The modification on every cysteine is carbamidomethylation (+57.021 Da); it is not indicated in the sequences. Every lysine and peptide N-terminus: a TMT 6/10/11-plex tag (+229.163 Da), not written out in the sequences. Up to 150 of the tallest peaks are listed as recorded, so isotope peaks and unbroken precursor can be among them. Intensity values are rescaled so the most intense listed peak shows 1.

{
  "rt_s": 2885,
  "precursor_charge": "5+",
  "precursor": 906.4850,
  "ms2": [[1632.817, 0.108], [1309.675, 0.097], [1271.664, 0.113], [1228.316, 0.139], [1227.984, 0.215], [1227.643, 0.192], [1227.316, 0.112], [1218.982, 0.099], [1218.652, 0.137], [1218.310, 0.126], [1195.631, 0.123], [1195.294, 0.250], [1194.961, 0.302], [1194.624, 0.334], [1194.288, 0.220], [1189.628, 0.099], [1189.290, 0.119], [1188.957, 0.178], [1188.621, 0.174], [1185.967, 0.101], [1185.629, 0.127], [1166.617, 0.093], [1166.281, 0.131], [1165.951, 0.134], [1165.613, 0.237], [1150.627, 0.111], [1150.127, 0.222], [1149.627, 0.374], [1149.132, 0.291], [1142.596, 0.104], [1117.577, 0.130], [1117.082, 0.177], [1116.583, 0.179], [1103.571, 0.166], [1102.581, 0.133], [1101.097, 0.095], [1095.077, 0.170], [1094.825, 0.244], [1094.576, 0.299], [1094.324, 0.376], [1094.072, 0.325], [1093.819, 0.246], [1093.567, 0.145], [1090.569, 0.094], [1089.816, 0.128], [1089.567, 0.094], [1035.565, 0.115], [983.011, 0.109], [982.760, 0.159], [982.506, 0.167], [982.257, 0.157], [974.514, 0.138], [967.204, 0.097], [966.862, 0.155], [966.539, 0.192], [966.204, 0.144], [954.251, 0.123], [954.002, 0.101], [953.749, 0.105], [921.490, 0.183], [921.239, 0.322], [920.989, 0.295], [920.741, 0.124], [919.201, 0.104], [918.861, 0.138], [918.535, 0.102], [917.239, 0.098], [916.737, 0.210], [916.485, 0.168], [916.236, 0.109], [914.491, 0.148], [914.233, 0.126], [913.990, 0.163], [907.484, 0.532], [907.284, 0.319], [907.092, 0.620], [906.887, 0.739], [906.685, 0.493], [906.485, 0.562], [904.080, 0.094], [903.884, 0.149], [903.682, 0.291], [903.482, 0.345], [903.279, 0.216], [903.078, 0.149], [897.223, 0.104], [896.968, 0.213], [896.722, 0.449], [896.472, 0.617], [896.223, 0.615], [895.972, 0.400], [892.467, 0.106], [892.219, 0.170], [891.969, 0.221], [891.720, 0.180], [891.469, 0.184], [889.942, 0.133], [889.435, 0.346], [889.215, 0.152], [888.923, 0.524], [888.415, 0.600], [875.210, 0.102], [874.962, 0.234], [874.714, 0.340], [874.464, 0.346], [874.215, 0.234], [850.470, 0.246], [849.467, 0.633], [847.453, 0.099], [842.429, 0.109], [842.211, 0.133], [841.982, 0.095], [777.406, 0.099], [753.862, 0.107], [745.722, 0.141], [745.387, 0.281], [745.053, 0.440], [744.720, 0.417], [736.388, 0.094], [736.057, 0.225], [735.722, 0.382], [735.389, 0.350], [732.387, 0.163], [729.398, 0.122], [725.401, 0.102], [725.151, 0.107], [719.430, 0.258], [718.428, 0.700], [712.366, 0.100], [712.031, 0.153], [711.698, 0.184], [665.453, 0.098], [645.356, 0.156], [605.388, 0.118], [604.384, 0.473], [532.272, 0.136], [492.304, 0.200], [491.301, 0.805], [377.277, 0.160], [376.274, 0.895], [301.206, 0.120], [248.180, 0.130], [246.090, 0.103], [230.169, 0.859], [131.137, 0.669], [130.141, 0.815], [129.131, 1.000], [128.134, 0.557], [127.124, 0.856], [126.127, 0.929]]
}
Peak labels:
376.274,y1 +K
491.301,y2 +D
604.384,y3 +L
718.428,y4 +N
849.467,y5 +M
1035.565,y7 +SV
1632.817,y13
1149.132,y17^2+
918.535,y19^3+ +KV
301.206,b1 +A
532.272,b3 +CA
645.356,b4 +L
732.387,b5 +S
974.514,b7 +IE
1103.571,b8 +E
753.862,b11^2+ +SCR
888.415,b14^2+ +PGD
711.698,b15^3+ +K
1116.583,b16^2+ +V
744.720,b16^3+
966.204,b20^3+
1194.288,b27^3+
1227.316,b28^3+ +V
903.078,precursor-17^5+
906.485,precursor^5+
665.453,internal PPIK
230.169,cleaved tag
126.127,reporter
127.124,reporter
128.134,reporter
129.131,reporter
130.141,reporter
131.137,reporter
377.277,y1 isotope
492.304,y2 isotope
605.388,y3 isotope
712.031,b15^3+ isotope
712.366,b15^3+ 2nd isotope
719.430,y4 isotope
745.053,b16^3+ isotope
745.387,b16^3+ 2nd isotope
745.722,b16^3+ 3rd isotope
850.470,y5 isotope
888.923,b14^2+ isotope
903.279,precursor-17^5+ isotope
903.482,precursor-17^5+ 2nd isotope
903.682,precursor-17^5+ 3rd isotope
906.685,precursor^5+ isotope
906.887,precursor^5+ 2nd isotope
907.092,precursor^5+ 3rd isotope
918.861,y19^3+ isotope
919.201,y19^3+ 2nd isotope
966.539,b20^3+ isotope
1117.082,b16^2+ isotope
1117.577,b16^2+ 2nd isotope
1149.627,y17^2+ isotope
1150.127,y17^2+ 2nd isotope
1150.627,y17^2+ 3rd isotope
1194.624,b27^3+ isotope
1194.961,b27^3+ 2nd isotope
1195.294,b27^3+ 3rd isotope
1227.643,b28^3+ isotope
1227.984,b28^3+ 2nd isotope
1228.316,b28^3+ 3rd isotope
Possible sequences:
1. ACALSIEESCRPGDKVPPIKPNAGEESVMNLDK	almost certain, 99%
Formula: C183[13C]16H331N47[15N]4O61S3
Error: -1.3 ppm
Backbone bonds with an ion: 18 of 32
Order not fixed by the main ion series: C2-A3, I6-E7, S9-R11, P12-D14, P17-K20, P21-E26

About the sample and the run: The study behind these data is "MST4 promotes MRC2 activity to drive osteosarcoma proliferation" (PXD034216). The sample material stems from Homo sapiens. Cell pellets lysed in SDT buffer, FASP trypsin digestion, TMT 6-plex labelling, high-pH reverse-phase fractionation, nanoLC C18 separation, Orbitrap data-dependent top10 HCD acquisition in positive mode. Recorded for this sample: strain: SaOS-2; material: osteosarcoma cells; tmt mix: MST4 overexpression and empty vector control, three replicates each. Proteolytic enzyme: trypsin. The instrument in this experiment was Orbitrap Fusion; ions were fragmented by HCD.